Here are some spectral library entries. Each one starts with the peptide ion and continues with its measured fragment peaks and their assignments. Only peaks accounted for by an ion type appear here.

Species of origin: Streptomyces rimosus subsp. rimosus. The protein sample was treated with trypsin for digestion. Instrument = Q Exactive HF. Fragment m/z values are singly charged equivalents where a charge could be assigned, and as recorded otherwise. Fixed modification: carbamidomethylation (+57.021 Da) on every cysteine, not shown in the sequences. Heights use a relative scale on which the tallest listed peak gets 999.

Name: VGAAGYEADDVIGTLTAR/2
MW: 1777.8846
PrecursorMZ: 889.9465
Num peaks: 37
129.103 57 a2
136.076 223 immonium Y
157.098 222 b2
175.120 150 y1
193.098 71 int(GY-CO)
200.103 87 int(GAA)
221.093 71 int(GY)
228.135 423 b3
246.157 62 y2
257.125 116 int(GAAG)
271.177 151 a4
292.130 55 int(AGY)
293.112 44 int(YE)
299.172 61 b4
328.198 137 a5
347.206 94 y3
350.136 51 int(GYE)
356.194 56 b5
421.174 57 int(AGYE)
460.289 100 y4
491.264 101 a6
519.258 69 b6
561.337 74 y5
618.359 548 y6
630.290 47 b7-H2O
648.306 51 b7
731.443 482 y7
830.512 350 y8
945.540 396 y9
949.395 51 b10
1060.567 567 y10
1131.606 999 y11
1242.635 149 y12-H2O
1260.647 936 y12
1423.708 396 y13
1480.732 817 y14
1551.768 126 y15
Conf.: 99%

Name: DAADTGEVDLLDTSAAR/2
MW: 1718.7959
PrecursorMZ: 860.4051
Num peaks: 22
159.077 340 a2
175.120 642 y1
187.072 748 b2
217.082 176 int(DT)
246.157 175 y2
258.109 239 b3
288.119 221 int(ADT)
373.135 175 b4
403.148 78 int(DTGE)
404.228 96 y4
474.185 192 b5
505.274 583 y5
620.301 523 y6
660.250 90 b7
733.383 437 y7
846.472 503 y8
961.498 999 y9
1060.566 875 y10
1189.605 307 y11
1246.631 801 y12
1347.672 444 y13
1462.703 236 y14
Conf.: 99%

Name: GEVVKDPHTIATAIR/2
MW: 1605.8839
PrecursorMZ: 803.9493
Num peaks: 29
159.076 12 a2
175.119 68 y1
187.072 105 b2
228.171 74 int(VK)
235.120 29 int(PH)
244.130 25 int(KD)
258.145 52 a3
286.140 361 b3
343.198 37 int(VKD)
357.213 36 a4
385.209 80 b4
441.763 20 y8 2+
460.290 13 y4
531.326 40 y5
547.804 17 y10 2+
610.321 32 b6-H2O
628.332 244 b6
644.414 32 y6
745.460 63 y7
775.438 21 y14 2+
794.950 30 precursor-H2O 2+
882.516 39 y8
961.555 35 y9-H2O
979.570 999 y9
1076.584 22 b10
1094.597 310 y10
1222.693 290 y11
1321.760 127 y12
1420.829 50 y13
Conf.: 99%

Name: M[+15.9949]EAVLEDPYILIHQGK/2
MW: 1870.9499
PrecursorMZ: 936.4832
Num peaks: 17
129.102 211 y1-H2O
136.076 634 immonium Y
147.112 126 y1
277.086 728 b2
284.123 146 b3-CH4SO
348.123 999 b3
358.161 108 int(LED)
383.194 107 b4-CH4SO
419.195 152 a4
447.191 417 b4
469.254 478 y4
582.333 202 y5
1068.619 730 y9
1183.645 225 y10
1312.688 286 y11
1425.782 389 y12
1524.843 123 y13
Conf.: 99%